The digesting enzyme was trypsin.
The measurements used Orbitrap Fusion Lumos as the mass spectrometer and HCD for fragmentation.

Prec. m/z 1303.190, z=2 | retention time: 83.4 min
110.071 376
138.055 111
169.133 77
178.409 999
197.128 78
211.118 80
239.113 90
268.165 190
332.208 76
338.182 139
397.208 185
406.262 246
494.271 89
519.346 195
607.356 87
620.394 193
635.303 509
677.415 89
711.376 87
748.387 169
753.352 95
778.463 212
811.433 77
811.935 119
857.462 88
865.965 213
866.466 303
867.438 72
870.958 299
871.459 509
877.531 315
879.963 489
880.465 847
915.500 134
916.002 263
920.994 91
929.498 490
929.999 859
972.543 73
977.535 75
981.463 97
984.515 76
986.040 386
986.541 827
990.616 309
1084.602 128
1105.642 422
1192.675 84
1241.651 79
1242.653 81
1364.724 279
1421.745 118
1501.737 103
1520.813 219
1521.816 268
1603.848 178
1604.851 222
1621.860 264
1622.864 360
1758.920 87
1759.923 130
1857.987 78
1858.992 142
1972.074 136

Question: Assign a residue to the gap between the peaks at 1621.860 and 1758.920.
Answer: Difference 137.060, in line with histidine (H) (residue mass 137.059).

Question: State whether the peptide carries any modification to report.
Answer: Yes, a TMTpro tag on the N-terminus.

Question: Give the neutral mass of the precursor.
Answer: M = (m/z − 1.00728) × 2 = 2604.365 Da.

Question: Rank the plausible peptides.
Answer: [TMTpro]-TLTGTVIDSGDGVTHVIPVAEGY - 99%

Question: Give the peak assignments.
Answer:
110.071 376 imm. H
138.055 111 ?
169.133 77 internal PV-CO
178.409 999 ?
197.128 78 internal PV
211.118 80 internal TH-CO
239.113 90 internal TH
268.165 190 internal PVA
332.208 76 ?
338.182 139 internal VTH
397.208 185 internal PVAE
406.262 246 b_1
494.271 89 ?
519.346 195 b_2
607.356 87 ?
620.394 193 b_3
635.303 509 y_6
677.415 89 b_4
711.376 87 ?
748.387 169 y_7
753.352 95 ?
778.463 212 b_5
811.433 77 ?
811.935 119 ?
857.462 88 ?
865.965 213 ?
866.466 303 ?
867.438 72 ?
870.958 299 b_15-H2O 2+
871.459 509 b_15-H2O 2+ iso1
877.531 315 b_6
879.963 489 b_15 2+
880.465 847 b_15 2+ iso1
915.500 134 ?
916.002 263 ?
920.994 91 ?
929.498 490 b_16 2+
929.999 859 b_16 2+ iso1
972.543 73 ?
977.535 75 ?
981.463 97 ?
984.515 76 y_9
986.040 386 b_17 2+
986.541 827 b_17 2+ iso1
990.616 309 b_7
1084.602 128 ?
1105.642 422 b_8
1192.675 84 b_9
1241.651 79 y_12
1242.653 81 y_12 iso1
1364.724 279 b_11
1421.745 118 b_12
1501.737 103 ?
1520.813 219 b_13
1521.816 268 b_13 iso1
1603.848 178 b_14-H2O
1604.851 222 b_14-H2O iso1
1621.860 264 b_14
1622.864 360 b_14 iso1
1758.920 87 b_15
1759.923 130 b_15 iso1
1857.987 78 b_16
1858.992 142 b_16 iso1
1972.074 136 ?

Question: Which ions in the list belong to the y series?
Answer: y6, y7, y9 and y12.

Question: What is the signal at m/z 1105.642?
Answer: The signal at m/z 1105.642 is annotated b_8: the first 8 residues (TLTGTVID), charge 1+.

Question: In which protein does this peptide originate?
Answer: Actin-related protein 3 (ACTR3, P61158), residues 162 to 184.

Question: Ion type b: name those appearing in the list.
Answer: b1, b2, b3, b4, b5, b6, b7, b8, b9, b11, b12, b13, b14, b15, b16 and b17.